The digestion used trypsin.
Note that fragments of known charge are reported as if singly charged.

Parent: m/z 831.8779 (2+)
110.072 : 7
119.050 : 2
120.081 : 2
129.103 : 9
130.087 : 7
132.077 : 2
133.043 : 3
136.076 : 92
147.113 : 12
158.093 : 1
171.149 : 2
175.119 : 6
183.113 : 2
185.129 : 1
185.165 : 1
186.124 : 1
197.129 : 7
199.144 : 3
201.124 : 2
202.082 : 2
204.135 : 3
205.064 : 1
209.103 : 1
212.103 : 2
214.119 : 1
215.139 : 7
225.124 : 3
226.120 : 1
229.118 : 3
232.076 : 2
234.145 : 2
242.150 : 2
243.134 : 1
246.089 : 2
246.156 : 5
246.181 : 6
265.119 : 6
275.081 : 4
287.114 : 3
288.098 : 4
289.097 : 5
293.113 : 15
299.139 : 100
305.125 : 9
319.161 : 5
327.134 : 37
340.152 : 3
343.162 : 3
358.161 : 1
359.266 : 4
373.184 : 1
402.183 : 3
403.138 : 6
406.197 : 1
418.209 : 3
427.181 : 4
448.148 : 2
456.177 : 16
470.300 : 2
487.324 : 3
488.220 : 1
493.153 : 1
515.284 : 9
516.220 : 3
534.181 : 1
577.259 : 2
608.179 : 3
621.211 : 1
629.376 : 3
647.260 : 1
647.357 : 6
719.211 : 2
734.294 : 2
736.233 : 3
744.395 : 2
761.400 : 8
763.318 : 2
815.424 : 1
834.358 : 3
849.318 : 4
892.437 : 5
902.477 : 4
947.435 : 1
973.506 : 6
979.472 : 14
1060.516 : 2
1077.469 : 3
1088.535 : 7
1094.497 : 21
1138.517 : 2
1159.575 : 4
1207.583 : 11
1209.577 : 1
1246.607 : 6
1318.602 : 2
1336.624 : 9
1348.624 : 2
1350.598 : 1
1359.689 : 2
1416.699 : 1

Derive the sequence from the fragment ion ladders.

Converting the precursor at m/z 831.8779 (2+) to neutral mass gives 1661.741 Da.

Start at 19.018 (water plus a proton) and follow the y series from the C-terminus:
y1 147.113: +128.095 = K
y2 246.181: +99.068 = V
y3 359.266: +113.085 = L/I
y4 487.324: +128.058 = Q
y5 647.357: +160.033 = C(+57.02)
y6 761.400: +114.043 = N
y7 892.437: +131.037 = M
y8 979.472: +87.035 = S
y9 1094.497: +115.025 = D
y10 1207.583: +113.086 = L/I
y11 1336.624: +129.041 = E
From the last y ion to the intact peptide (MH+): 326.12 = a mass that would fit Y + Y

b ladder (N-terminus first), start = proton (1.007):
b2 327.134: +326.127 = a mass that would fit Y + Y
b3 456.177: +129.043 = E

The steps fix (326.127 Da)ELDSMNC(cam)QLVK, where a mass stands for residues that they leave open. Any L could be I.

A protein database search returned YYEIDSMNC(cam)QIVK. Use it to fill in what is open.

326.127 = YY (calculated 326.127)
Calculated mass 1661.743 Da; observed 1661.741 Da.

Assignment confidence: 0.99
Peak annotations: 129.10 (y1-H2O), 130.09 (y1-NH3), 133.04 (C(cam) immonium), 136.08 (Y immonium), 147.11 (y1), 201.12 (internal ID-CO), 215.14 (internal EI-CO), 225.12 (internal EI-H2O), 229.12 (internal ID), 242.15 (internal QI), 243.13 (internal EI), 246.09 (internal MN), 246.18 (y2), 265.12 (internal YE-CO), 275.08 (internal NC(cam)), 289.10 (internal C(cam)Q), 293.11 (internal YE), 299.14 (a2), 327.13 (b2), 340.15 (internal EID-H2O), 358.16 (internal EID), 359.27 (y3), 402.18 (internal C(cam)QI), 403.14 (internal NC(cam)Q), 406.20 (internal YEI), 448.15 (internal DSMN), 456.18 (b3), 470.30 (y4-NH3), 487.32 (y4), 493.15 (internal SMNC(cam)), 534.18 (internal MNC(cam)Q), 647.36 (y5), 761.40 (y6), 892.44 (y7), 979.47 (y8), 1077.47 (y9-NH3), 1094.50 (y9), 1207.58 (y10), 1336.62 (y11)